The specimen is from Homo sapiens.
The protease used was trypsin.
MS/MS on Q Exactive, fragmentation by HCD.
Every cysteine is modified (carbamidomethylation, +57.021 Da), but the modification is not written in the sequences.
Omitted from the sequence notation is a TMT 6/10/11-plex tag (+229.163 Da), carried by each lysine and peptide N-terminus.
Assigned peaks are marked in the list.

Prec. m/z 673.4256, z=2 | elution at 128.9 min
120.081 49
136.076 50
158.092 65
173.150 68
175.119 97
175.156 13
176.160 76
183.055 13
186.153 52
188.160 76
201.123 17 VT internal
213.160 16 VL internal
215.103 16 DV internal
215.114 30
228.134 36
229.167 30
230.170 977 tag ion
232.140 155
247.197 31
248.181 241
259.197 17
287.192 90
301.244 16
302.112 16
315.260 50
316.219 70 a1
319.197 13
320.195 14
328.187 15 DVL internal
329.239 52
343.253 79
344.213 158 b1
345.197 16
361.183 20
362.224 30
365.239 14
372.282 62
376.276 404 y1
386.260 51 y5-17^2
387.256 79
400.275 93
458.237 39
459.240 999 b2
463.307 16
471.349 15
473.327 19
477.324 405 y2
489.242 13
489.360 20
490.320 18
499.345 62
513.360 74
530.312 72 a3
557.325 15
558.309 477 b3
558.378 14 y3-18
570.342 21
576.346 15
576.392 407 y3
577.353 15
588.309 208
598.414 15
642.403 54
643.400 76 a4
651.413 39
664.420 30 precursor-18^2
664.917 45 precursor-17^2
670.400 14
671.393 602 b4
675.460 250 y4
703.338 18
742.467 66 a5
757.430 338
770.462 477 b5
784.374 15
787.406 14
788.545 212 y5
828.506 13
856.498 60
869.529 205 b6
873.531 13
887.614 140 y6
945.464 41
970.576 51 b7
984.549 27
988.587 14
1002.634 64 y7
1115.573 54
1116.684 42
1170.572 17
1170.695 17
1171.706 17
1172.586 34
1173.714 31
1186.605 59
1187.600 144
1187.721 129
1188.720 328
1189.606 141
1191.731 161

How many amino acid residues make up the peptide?
Residues: 8.

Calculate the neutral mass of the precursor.
1344.837 Da [(m/z − 1.00728) × 2].

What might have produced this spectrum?
1. NDVLVVTK | 0.99

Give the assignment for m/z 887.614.
Peak m/z 887.614 -> y6: the last 6 residues (VLVVTK), charge 1+.

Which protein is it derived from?
Rho guanine nucleotide exchange factor 16 (ARHGEF16, Q5VV41), residues 532 to 539.

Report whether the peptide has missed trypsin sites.
No missed sites.

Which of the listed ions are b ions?
b1, b2, b3, b4, b5, b6 and b7.